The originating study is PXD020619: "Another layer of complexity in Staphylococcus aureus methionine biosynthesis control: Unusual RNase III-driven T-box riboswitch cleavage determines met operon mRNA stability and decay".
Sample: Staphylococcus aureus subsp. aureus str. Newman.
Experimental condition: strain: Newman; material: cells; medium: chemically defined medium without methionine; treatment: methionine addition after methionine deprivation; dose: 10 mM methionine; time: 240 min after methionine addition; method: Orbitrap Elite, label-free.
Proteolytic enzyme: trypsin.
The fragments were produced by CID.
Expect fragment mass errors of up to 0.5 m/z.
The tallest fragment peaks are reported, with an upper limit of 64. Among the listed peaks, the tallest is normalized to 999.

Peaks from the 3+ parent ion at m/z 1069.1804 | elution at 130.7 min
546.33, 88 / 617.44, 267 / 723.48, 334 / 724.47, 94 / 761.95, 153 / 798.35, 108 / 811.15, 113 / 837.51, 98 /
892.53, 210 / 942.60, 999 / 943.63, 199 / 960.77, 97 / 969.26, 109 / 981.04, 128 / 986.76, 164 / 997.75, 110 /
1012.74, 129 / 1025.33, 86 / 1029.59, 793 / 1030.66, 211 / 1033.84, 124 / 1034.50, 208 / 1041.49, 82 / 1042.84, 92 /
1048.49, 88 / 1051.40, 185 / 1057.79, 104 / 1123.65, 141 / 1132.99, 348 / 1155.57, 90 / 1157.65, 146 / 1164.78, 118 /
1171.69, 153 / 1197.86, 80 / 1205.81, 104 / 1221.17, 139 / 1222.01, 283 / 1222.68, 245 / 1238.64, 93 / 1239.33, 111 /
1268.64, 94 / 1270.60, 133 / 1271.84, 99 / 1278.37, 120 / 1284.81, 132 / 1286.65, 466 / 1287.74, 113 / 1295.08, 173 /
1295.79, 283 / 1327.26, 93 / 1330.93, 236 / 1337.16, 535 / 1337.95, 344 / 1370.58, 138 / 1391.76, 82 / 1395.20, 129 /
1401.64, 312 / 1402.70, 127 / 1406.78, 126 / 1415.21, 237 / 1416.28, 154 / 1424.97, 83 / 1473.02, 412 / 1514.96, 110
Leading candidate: AKYGYDYETMAILTAIDEQSPDIAQGVDK (confidence 99%)
Calculated monoisotopic mass: 3204.5173 Da; Mass error: +0.7 ppm; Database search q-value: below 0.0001; Organism: Staphylococcus aureus; Residues the ladder does not order: A1-M10, A11-I12, L13-T14, P21-D22, Q25-V27, D28-K29
Fragment ions:
546.33, 88 y5 / 617.44, 267 y6 / 723.48, 334 n/a / 724.47, 94 n/a / 761.95, 153 n/a / 798.35, 108 n/a / 811.15, 113 b14++ / 837.51, 98 n/a /
892.53, 210 n/a / 942.60, 999 y9 / 943.63, 199 y9 isotope / 960.77, 97 b17++ / 969.26, 109 n/a / 981.04, 128 n/a / 986.76, 164 n/a / 997.75, 110 n/a /
1012.74, 129 n/a / 1025.33, 86 b18++ / 1029.59, 793 y10 / 1030.66, 211 y10 isotope / 1033.84, 124 n/a / 1034.50, 208 n/a / 1041.49, 82 n/a / 1042.84, 92 n/a /
1048.49, 88 n/a / 1051.40, 185 n/a / 1057.79, 104 n/a / 1123.65, 141 n/a / 1132.99, 348 b20++ / 1155.57, 90 n/a / 1157.65, 146 y11 / 1164.78, 118 n/a /
1171.69, 153 n/a / 1197.86, 80 n/a / 1205.81, 104 n/a / 1221.17, 139 n/a / 1222.01, 283 n/a / 1222.68, 245 b10 / 1238.64, 93 b22++ / 1239.33, 111 n/a /
1268.64, 94 y12-H2O / 1270.60, 133 n/a / 1271.84, 99 n/a / 1278.37, 120 n/a / 1284.81, 132 n/a / 1286.65, 466 y12 / 1287.74, 113 y12 isotope / 1295.08, 173 b23++ /
1295.79, 283 n/a / 1327.26, 93 n/a / 1330.93, 236 b24++ / 1337.16, 535 n/a / 1337.95, 344 n/a / 1370.58, 138 n/a / 1391.76, 82 n/a / 1395.20, 129 n/a /
1401.64, 312 y13 / 1402.70, 127 y13 isotope / 1406.78, 126 b12 / 1415.21, 237 n/a / 1416.28, 154 n/a / 1424.97, 83 n/a / 1473.02, 412 b27++ / 1514.96, 110 y14